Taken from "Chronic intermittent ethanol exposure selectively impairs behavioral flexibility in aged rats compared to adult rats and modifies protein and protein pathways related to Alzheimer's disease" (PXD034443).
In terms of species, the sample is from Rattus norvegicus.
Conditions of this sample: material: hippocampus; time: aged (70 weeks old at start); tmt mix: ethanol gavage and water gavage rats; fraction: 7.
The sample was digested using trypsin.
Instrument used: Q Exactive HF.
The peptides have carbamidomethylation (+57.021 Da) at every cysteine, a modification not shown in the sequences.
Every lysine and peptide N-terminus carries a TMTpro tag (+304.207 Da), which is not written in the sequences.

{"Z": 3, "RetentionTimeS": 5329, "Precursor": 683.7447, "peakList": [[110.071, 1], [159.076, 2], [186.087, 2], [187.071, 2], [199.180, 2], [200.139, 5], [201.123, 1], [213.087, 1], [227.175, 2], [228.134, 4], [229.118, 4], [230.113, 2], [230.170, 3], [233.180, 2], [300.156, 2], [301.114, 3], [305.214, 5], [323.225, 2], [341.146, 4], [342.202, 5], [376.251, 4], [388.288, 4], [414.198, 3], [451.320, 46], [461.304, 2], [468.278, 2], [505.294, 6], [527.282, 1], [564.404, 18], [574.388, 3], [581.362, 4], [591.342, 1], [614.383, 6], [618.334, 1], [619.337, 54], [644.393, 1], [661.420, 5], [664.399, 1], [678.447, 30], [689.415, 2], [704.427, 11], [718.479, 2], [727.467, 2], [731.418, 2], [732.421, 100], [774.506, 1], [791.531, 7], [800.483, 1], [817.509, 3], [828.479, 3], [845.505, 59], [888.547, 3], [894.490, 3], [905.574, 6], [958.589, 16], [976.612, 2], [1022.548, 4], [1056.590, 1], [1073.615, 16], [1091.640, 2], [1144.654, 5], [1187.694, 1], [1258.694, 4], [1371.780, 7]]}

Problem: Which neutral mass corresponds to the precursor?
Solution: M = (m/z − 1.00728) × 3 = 2048.212 Da.

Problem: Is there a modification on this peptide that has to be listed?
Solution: No modifications to list.

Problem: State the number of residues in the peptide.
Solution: A total of 13 residues.

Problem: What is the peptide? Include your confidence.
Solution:
1. AENLLLDANLNIK (confidence 99%)

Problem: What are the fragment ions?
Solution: 732.421 [b4], 845.505 [b5], 619.337 [b3], 451.320 [y1], 678.447 [y3], 564.404 [y2], 1073.615 [b7], 958.589 [b6], 704.427 [a4], 791.531 [y4], 1371.780 [b10], 505.294 [b2], 905.574 [y5], 305.214 [cleaved tag], 342.202 [internal LLD], 661.420 [y3-NH3], 1144.654 [b8], 200.139 [internal NL-CO], 376.251 [b1], 229.118 [internal LD], 228.134 [internal NL], 1258.694 [b9], 817.509 [a5], 414.198 [internal LDAN], 828.479 [b5-NH3], 301.114 [internal DAN], 888.547 [y5-NH3], 1091.640 [y7], 300.156 [internal LDA], 186.087 [internal AN], 187.071 [internal DA], 159.076 [internal DA-CO], 976.612 [y6], 227.175 [internal LL], 199.180 [internal LL-CO], 1187.694 [y8-NH3], 201.123 [internal LD-CO], 1056.590 [b7-NH3], 774.506 [y4-NH3], 591.342 [a3]

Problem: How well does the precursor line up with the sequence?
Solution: That is an error of -0.2 ppm, since the calculated m/z is 683.7448.

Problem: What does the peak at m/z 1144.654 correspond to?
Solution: What appears at m/z 1144.654 is b8, namely the first 8 residues (AENLLLDA), charge 1+.

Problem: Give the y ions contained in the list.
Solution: y1, y2, y3, y4, y5, y6 and y7.

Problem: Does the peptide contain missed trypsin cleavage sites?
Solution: No missed sites.